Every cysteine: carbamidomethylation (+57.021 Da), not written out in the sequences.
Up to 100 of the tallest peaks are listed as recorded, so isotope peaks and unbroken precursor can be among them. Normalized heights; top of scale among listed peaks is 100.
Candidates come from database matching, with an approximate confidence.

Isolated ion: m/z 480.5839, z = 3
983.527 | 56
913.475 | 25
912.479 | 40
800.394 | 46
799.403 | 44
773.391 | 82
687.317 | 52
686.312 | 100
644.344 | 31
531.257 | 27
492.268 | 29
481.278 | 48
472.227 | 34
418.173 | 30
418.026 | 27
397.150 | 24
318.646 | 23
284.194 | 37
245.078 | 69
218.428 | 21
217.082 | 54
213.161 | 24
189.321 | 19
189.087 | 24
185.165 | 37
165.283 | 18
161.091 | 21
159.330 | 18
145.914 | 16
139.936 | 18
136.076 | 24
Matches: {"DEIVALISEEHGK": "90%"}
Modified residues: none
Molecular formula: C62H102N16O23
Calculated mass: 1438.7304 Da
Share of listed intensity explained: 42%
Bond coverage: 5 of 12
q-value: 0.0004
Taxon: Ferrimicrobium acidiphilum
Ion assignments: 217.082 -> a2, 245.078 -> b2, 492.268 -> y9++, 686.312 -> y6, 687.317 -> y6 iso1, 799.403 -> y7, 912.479 -> y8, 913.475 -> y8 iso1, 983.527 -> y9

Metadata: The analysed material came from Ferrimicrobium acidiphilum DSM 19497. Sample conditions: strain: DSM 19497; material: cells. Protein cleavage by trypsin. Acquisition: HCD on Orbitrap Fusion.